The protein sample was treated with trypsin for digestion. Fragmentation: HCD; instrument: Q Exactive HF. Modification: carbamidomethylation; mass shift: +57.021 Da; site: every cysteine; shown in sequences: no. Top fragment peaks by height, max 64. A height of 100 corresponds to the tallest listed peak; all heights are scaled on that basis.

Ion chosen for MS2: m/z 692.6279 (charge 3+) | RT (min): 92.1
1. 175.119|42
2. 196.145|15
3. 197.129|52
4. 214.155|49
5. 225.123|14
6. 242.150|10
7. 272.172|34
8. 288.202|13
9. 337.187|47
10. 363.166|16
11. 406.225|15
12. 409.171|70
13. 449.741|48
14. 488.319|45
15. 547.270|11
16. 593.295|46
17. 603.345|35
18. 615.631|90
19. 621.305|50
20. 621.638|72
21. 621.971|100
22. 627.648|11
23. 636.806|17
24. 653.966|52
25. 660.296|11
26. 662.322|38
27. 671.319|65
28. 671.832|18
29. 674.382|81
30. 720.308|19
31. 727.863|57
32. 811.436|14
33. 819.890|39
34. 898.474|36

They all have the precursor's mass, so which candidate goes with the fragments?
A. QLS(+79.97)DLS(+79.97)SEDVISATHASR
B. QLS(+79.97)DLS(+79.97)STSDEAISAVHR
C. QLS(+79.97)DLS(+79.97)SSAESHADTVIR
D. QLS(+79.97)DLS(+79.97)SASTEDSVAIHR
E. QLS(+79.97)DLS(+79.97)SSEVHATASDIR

C, that is, QLS(+79.97)DLS(+79.97)SSAESHADTVIR. b and y ions matched to peaks: 5 for A, 5 for B, 13 for C, 5 for D and 6 for E.

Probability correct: 90%
Next best: QLS(+79.97)DLSS(+79.97)SAESHADTVIR, 5%
Peak identities, assuming the first: 175.119 (y1) | 214.155 (a2) | 225.123 (b2-NH3) | 242.150 (b2) | 288.202 (y2) | 406.225 (y7++) | 449.741 (y8++) | 488.319 (y4) | 593.295 (y11++) | 603.345 (y5) | 636.806 (y12++) | 671.319 (y13-H3PO4++) | 674.382 (y6) | 720.308 (y13++) | 727.863 (y14-H3PO4++) | 811.436 (y7) | 898.474 (y8)